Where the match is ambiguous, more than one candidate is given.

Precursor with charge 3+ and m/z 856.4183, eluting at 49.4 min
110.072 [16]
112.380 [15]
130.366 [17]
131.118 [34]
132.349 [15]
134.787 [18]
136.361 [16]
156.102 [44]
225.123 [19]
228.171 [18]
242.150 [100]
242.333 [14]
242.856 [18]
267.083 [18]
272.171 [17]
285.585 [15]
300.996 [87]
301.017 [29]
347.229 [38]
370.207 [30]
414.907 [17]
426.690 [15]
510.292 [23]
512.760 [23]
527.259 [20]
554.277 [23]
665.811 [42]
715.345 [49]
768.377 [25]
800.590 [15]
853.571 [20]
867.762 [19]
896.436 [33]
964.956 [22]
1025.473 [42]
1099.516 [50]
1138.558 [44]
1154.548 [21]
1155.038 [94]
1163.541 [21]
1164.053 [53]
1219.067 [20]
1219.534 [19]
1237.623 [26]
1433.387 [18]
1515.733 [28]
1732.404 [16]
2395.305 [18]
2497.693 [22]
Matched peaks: 110.072 -> immonium H, 225.123 -> b(2)-NH3, 242.150 -> b(2), 347.229 -> y(2), 370.207 -> b(3), 510.292 -> y(3), 665.811 -> b(10)^2+, 715.345 -> b(11)^2+, 768.377 -> y(5), 896.436 -> y(6), 964.956 -> b(15)^2+, 1025.473 -> y(7), 1099.516 -> y(16)^2+, 1138.558 -> y(8), 1154.548 -> y(17)-H2O^2+, 1155.038 -> y(17)-NH3^2+, 1163.541 -> y(17)^2+, 1219.067 -> y(18)-NH3^2+, 1237.623 -> y(9), 1515.733 -> y(11)
Potential peptides:
1. LQQFFNHHMFVLEQEEYK[Lactyl]K | likely
2. LQQFFNHHMFVLEQEEYKK[Lactyl] | long shot
Too few site-determining ions to place the modification firmly.
Observed mass: 2566.233 Da

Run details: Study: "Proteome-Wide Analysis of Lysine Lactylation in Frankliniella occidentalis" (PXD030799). Material from Frankliniella sp. BIOUG14947-G11 was analysed. Conditions of this sample: material: whole insect; extract: anti-lactyllysine immunoaffinity enrichment. The proteins were cleaved with trypsin. The peptide ions were fragmented by HCD; the mass spectrometer was Q Exactive HF.